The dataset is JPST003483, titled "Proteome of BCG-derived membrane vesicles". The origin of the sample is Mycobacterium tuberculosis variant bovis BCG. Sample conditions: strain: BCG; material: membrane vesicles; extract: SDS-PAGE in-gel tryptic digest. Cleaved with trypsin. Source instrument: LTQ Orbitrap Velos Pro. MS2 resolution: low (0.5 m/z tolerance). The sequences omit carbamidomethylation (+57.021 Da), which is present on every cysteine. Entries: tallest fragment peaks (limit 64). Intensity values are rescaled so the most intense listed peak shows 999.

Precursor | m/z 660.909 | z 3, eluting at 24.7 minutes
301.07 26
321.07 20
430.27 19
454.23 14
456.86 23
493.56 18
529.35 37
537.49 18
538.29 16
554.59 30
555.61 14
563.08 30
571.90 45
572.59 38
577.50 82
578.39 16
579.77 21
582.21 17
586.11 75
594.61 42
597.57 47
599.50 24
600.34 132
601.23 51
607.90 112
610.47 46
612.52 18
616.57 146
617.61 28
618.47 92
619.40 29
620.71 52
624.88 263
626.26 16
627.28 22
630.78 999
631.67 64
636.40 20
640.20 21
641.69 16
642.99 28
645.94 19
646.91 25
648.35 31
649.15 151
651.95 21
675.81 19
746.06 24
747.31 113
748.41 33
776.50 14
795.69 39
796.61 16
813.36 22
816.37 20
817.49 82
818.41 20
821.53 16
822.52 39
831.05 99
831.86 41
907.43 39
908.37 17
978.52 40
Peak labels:
m/z 630.78: b_5
m/z 600.34: y_6
m/z 747.31: y_7
m/z 607.90: y_16(3+)
m/z 831.05: y_15(2+)
m/z 618.47: y_11(2+)
m/z 631.67: b_5 M+1
m/z 601.23: y_6 M+1
m/z 978.52: y_9
m/z 907.43: y_8
m/z 529.35: y_5
m/z 748.41: y_7 M+1
m/z 746.06: b_6
m/z 908.37: y_8 M+1
Suggested sequence: CCAADDKEACFAVEGPK plus an iron(III) ion in place of three protons (+52.911 Da), site not determined (90%)